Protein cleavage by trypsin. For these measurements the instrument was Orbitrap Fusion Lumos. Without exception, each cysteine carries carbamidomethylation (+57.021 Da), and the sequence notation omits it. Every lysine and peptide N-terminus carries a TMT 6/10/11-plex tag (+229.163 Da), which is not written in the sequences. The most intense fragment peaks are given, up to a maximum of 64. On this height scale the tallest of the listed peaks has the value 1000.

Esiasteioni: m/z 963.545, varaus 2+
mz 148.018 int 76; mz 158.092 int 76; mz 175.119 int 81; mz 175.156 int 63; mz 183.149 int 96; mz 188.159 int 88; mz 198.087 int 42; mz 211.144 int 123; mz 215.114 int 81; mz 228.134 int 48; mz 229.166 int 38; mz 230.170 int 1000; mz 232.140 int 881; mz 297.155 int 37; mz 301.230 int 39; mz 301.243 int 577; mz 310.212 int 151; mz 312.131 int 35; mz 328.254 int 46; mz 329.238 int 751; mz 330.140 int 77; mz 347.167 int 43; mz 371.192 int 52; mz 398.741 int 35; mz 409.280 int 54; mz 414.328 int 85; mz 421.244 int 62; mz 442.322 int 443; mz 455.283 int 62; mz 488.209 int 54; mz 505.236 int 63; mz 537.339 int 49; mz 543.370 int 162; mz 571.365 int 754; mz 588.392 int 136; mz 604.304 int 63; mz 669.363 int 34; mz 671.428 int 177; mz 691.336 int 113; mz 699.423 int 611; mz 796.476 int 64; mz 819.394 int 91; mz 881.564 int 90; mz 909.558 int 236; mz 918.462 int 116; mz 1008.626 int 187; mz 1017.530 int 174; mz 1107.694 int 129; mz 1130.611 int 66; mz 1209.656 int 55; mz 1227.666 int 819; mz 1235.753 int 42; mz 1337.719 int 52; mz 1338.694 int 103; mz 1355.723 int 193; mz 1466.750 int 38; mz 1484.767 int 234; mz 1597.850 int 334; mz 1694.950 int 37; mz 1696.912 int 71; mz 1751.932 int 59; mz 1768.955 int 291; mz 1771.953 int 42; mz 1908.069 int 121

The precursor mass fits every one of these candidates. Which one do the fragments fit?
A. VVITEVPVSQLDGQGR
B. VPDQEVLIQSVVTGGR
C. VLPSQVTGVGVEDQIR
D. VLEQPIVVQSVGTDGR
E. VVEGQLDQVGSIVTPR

The peptide is VLEQPIVVQSVGTDGR (D).

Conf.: 99%
Assignments:
158.092 → y1-NH3
175.119 → y1
183.149 → int. PI-CO
211.144 → int. PI
215.114 → y2-NH3
228.134 → int. VQ
230.170 → cleaved tag
232.140 → y2
301.243 → a1
310.212 → int. PIV
329.238 → b1
330.140 → y3-NH3
347.167 → y3
371.192 → int. LEQ
409.280 → int. PIVV
414.328 → a2
442.322 → b2
488.209 → y5-NH3
505.236 → y5
537.339 → int. PIVVQ
543.370 → a3
571.365 → b3
604.304 → y6
669.363 → y13-H2O^2
671.428 → a4
691.336 → y7
699.423 → b4
796.476 → b5
819.394 → y8
881.564 → a6
909.558 → b6
918.462 → y9
1008.626 → b7
1017.530 → y10
1107.694 → b8
1130.611 → y11
1209.656 → y12-H2O
1227.666 → y12
1235.753 → b9
1337.719 → y13-H2O
1338.694 → y13-NH3
1355.723 → y13
1466.750 → y14-H2O
1484.767 → y14
1597.850 → y15
1694.950 → b14